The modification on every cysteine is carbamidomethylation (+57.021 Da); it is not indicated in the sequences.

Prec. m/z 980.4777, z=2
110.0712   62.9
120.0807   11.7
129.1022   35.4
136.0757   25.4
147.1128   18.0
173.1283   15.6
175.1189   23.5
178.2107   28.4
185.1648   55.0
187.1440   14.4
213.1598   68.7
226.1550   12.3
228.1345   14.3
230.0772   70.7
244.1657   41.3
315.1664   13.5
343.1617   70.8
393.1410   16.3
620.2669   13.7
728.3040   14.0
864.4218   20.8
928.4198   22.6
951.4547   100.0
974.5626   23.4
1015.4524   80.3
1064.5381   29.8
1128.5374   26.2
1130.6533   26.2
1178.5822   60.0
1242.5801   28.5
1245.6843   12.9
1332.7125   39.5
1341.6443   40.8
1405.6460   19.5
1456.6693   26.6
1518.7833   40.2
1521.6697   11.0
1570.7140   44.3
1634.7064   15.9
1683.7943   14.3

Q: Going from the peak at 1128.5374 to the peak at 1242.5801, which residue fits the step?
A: Here the gap is 114.0427, a match for asparagine (N) with its residue mass of 114.0429.

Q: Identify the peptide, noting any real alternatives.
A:
1. VLINDYNISSLNM(ox)YER	firm, 99%

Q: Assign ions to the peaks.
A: 136.0757 is Y immonium, 175.1189 is y1, 185.1648 is a2, 213.1598 is b2, 315.1664 is int NIS, 343.1617 is int IND, 393.1410 is int NDY, 728.3040 is y5, 864.4218 is y7-64, 928.4198 is y7, 951.4547 is y8-64, 1015.4524 is y8, 1064.5381 is y9-64, 1128.5374 is y9, 1178.5822 is y10-64, 1242.5801 is y10, 1341.6443 is y11-64, 1405.6460 is y11, 1456.6693 is y12-64, 1570.7140 is y13-64, 1634.7064 is y13, 1683.7943 is y14-64

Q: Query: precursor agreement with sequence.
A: Calculated m/z 980.4777 implies an error of 0.0 ppm.

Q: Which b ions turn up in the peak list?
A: b2.